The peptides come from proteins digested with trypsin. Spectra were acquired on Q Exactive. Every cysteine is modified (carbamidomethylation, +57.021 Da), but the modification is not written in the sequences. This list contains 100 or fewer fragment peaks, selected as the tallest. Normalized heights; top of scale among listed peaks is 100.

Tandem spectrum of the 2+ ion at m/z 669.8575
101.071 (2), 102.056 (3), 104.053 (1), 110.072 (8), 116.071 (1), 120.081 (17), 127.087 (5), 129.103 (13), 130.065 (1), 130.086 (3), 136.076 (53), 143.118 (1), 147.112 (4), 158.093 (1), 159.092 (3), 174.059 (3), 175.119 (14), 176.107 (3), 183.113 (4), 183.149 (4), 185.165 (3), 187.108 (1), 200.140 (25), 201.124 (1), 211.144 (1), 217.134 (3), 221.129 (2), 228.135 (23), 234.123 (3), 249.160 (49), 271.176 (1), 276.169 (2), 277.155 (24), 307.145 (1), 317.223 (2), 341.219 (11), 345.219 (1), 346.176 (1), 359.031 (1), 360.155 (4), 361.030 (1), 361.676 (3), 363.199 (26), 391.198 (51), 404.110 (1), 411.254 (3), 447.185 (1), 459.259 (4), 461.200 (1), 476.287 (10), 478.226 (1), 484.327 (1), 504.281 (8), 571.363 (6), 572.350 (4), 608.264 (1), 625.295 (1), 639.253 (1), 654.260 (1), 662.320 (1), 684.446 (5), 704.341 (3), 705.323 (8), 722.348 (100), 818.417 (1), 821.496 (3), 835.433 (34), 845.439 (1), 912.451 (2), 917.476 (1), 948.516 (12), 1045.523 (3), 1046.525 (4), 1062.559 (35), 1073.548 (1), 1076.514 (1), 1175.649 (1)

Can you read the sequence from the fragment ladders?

Given a precursor m/z of 669.8575 and a charge of 2+, the neutral mass equals 1337.700 Da.

Reading the y ions from the C-terminus, with water plus a proton (19.018) as the start:
y1 175.119: +156.101 = R
y2 276.169: +101.050 = T
y3 363.199: +87.030 = S
y4 478.226: +115.027 = D
y5 625.295: +147.069 = F
y6 722.348: +97.053 = P
y7 835.433: +113.085 = L/I
y8 948.516: +113.083 = L/I
y9 1062.559: +114.043 = N
y10 1175.649: +113.090 = L/I
Whole peptide (MH+) minus the last y ion: 163.06 = Y

b-ion ladder, read starting at the N-terminus, from a single proton (1.007):
b2 277.155: +276.148 = tentatively L/I + Y, order unknown
b3 391.198: +114.043 = N
b4 504.281: +113.083 = L/I

The sequence assigned to this spectrum is YINIIPFDSTR, and its computed mass is 1337.698 Da. Caveat: nothing in these steps tells L from I.

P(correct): 99%
Assigned peaks: {"175.12": "y1 +R", "276.17": "y2 +T", "363.20": "y3 +S", "478.23": "y4 +D", "625.30": "y5 +F", "722.35": "y6 +P", "361.68": "y6++", "835.43": "y7 +I", "948.52": "y8 +I", "1062.56": "y9 +N", "1175.65": "y10 +I", "277.16": "b2 +YI", "391.20": "b3 +N", "504.28": "b4 +I", "158.09": "y1-NH3", "346.18": "y3-NH3", "461.20": "y4-NH3", "608.26": "y5-NH3", "704.34": "y6-H2O", "705.32": "y6-NH3", "1046.53": "b9-NH3", "249.16": "a2", "476.29": "a4", "183.15": "int(IP-CO)", "200.14": "int(IN-CO)", "211.14": "int(IP)", "228.14": "int(IN)", "341.22": "int(INI)", "360.16": "int(PFD)", "447.19": "int(PFDS)", "120.08": "F immonium", "136.08": "Y immonium"}